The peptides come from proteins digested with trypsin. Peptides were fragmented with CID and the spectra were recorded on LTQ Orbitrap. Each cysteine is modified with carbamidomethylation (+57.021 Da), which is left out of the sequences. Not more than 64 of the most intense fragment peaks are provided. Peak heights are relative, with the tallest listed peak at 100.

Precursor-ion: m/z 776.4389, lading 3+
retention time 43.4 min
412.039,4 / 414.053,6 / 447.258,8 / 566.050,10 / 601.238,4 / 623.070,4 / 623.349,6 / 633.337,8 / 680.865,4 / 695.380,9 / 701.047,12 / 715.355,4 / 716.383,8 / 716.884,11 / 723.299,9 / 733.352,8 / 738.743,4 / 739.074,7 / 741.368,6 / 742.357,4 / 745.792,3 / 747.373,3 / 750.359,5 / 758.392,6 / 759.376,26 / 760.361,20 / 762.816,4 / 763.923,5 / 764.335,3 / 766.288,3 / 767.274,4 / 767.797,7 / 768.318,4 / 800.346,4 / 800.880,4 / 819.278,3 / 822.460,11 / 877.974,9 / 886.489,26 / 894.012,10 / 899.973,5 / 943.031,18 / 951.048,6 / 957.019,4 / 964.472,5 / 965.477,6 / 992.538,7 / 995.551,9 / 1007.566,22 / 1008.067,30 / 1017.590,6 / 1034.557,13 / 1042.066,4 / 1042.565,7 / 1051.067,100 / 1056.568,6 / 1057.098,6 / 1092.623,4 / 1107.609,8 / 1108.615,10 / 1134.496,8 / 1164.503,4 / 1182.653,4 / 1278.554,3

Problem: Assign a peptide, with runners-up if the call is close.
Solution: ILSEIQVLADHIGIIHEGELK (prob. 0.99)

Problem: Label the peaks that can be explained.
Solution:
| m/z | ion |
|---|---|
| 1051.067 | y19++ |
| 886.489 | y16++ |
| 943.031 | y17++ |
| 1034.557 | b19++ |
| 701.047 | y19+++ |
| 822.460 | y15++ |
| 716.884 | y13++ 13C |
| 877.974 | y16-NH3++ |
| 995.551 | y9 |
| 1107.609 | y20++ |
| 716.383 | y13++ |
| 739.074 | y20+++ 13C |
| 1042.565 | y19-H2O++ 13C |
| 623.349 | y11++ |
| 763.923 | y14-H2O++ |
| 680.865 | y12++ |
| 738.743 | y20+++ |
| 1042.066 | y19-H2O++ |